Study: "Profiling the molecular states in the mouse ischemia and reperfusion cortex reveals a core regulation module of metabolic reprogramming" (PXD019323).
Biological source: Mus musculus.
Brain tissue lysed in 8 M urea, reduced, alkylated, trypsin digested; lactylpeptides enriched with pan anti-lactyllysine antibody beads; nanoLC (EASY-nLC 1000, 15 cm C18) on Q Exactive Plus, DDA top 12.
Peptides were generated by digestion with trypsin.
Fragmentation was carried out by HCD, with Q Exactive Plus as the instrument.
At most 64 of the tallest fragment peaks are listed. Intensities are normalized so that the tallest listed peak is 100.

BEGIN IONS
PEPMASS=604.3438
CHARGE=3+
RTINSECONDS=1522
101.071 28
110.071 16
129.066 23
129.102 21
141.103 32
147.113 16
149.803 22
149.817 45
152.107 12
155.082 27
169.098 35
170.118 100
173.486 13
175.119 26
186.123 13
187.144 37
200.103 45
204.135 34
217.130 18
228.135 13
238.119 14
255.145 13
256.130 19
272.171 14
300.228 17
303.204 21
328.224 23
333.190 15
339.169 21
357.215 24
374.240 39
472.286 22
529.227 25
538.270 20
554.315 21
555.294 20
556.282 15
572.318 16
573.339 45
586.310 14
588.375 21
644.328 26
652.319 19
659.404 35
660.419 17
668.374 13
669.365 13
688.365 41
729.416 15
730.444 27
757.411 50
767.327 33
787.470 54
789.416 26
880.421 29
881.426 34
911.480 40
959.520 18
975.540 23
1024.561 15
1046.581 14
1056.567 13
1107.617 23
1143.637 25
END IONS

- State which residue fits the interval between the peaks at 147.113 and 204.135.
  Measured gap 57.022 versus residue mass 57.021: a match to glycine (G).

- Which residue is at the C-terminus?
  Lysine, K.

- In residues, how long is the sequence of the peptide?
  19 residues long.

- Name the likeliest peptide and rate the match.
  {"GAAQNIIPASTGAAK(+86.04)AVGK": "very likely"}

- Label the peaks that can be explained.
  [(147.11, "y(1) +K"), (204.14, "y(2) +G"), (303.20, "y(3) +V"), (152.11, "y(3)^2+"), (374.24, "y(4) +A"), (588.38, "y(5) +K(+86.04)"), (659.40, "y(6) +A"), (730.44, "y(7) +A"), (787.47, "y(8) +G"), (975.54, "y(10) +ST"), (1046.58, "y(11) +A"), (1143.64, "y(12) +P"), (572.32, "y(12)^2+"), (129.07, "b(2) +GA"), (200.10, "b(3) +A"), (555.29, "b(6) +QNI"), (668.37, "b(7) +I"), (1024.56, "b(11)"), (129.10, "y(1)-H2O"), (186.12, "y(2)-H2O"), (357.22, "y(4)-NH3"), (538.27, "b(6)-NH3"), (101.07, "a(2)"), (228.14, "internal-AVG"), (238.12, "internal-PAS-H2O"), (256.13, "internal-PAS")]

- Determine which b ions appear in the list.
  b2, b3, b6, b7 and b11.

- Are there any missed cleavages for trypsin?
  No site was missed.

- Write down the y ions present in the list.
  y1, y2, y3, y4, y5, y6, y7, y8, y10, y11 and y12.